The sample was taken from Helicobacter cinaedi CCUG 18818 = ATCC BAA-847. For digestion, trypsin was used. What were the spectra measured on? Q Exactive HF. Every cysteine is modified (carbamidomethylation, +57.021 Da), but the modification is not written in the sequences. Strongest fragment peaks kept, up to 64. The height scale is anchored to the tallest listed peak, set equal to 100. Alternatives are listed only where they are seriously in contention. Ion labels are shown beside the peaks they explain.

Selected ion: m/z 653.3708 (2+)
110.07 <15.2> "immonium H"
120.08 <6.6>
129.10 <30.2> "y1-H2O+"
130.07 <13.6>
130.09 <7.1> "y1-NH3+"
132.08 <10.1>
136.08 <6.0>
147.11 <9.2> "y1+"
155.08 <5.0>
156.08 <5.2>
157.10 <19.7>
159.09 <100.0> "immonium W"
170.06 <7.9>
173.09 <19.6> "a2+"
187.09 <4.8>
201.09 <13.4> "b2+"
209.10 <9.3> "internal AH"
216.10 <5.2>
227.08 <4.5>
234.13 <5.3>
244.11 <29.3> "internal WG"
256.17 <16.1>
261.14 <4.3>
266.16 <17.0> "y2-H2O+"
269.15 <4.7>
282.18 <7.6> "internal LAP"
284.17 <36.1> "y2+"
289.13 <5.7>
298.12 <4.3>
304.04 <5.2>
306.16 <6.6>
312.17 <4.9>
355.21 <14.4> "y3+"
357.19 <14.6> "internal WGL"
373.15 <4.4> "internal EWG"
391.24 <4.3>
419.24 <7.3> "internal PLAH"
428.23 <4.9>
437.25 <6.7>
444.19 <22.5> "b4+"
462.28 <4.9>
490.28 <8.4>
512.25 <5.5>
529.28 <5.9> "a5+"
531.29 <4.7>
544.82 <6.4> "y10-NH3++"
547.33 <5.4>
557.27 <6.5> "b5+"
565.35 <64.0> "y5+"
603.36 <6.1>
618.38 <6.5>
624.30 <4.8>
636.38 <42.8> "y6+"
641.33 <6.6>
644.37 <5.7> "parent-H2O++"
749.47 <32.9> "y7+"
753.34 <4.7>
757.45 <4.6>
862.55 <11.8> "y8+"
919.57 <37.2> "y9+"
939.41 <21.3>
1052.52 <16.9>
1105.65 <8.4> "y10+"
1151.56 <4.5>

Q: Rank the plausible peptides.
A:
1) AEWGLLAPLAHK (0.99)

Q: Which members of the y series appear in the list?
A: y1, y2, y3, y5, y6, y7, y8, y9 and y10.

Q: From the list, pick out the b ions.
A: b2, b4 and b5.

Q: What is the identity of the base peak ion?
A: m/z 159.09: immonium W, the immonium ion of tryptophan.

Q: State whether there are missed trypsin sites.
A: Zero missed sites.